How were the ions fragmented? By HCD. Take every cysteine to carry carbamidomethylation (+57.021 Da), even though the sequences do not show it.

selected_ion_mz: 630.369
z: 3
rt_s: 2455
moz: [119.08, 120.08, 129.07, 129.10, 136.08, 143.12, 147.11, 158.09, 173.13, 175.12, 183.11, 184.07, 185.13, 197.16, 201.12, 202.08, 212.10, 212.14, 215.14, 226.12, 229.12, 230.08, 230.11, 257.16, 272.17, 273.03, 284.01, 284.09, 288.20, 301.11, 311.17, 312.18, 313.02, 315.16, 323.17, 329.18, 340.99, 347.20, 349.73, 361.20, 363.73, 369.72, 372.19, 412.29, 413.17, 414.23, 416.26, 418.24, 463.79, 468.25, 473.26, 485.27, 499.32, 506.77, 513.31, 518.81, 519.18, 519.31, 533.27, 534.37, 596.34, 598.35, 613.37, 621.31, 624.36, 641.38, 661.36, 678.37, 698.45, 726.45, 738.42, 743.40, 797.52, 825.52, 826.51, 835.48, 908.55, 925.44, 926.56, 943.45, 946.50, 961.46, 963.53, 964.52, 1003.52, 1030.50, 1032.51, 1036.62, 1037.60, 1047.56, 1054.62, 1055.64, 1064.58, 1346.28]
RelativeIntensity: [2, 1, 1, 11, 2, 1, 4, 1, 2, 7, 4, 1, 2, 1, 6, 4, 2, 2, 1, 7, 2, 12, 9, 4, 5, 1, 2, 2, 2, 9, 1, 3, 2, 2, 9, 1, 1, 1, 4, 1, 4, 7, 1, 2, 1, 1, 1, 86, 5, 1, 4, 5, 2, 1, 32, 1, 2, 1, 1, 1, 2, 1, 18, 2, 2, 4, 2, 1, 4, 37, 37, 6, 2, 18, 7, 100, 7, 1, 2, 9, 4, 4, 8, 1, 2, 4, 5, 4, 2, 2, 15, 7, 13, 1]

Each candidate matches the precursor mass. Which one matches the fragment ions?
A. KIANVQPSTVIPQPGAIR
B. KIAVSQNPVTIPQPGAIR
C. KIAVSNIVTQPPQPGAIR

Choice C, KIAVSNIVTQPPQPGAIR. Match counts for b and y ions: 8 for A, 10 for B and 21 for C.

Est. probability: 0.99
Peak annotations: 129.07 = internal-GA; 158.09 = y1-NH3; 173.13 = internal-VT-CO; 175.12 = y1; 183.11 = internal-VT-H2O; 184.07 = internal-SN-H2O; 185.13 = internal-IA; 201.12 = internal-VT; 202.08 = internal-SN; 212.10 = internal-TQ-H2O; 226.12 = internal-QP; 230.11 = internal-TQ; 257.16 = y5^2+; 288.20 = y2; 311.17 = internal-VTQ-H2O; 315.16 = internal-SNI; 323.17 = internal-QPP; 329.18 = internal-VTQ; 361.20 = y7-NH3^2+; 363.73 = b7^2+; 369.72 = y7^2+; 372.19 = internal-AVSN; 412.29 = b4; 416.26 = y4; 418.24 = y8^2+; 463.79 = b9^2+; 499.32 = b5; 513.31 = y5; 518.81 = b10-H2O^2+; 519.31 = b10-H2O^2+ M+1; 596.34 = b6-NH3; 613.37 = b6; 641.38 = y6; 698.45 = a7; 726.45 = b7; 738.42 = y7; 797.52 = a8; 825.52 = b8; 835.48 = y8; 908.55 = b9-H2O; 926.56 = b9; 946.50 = y9-NH3; 963.53 = y9; 1036.62 = b10-H2O; 1037.60 = b10-NH3; 1047.56 = y10-NH3; 1054.62 = b10; 1064.58 = y10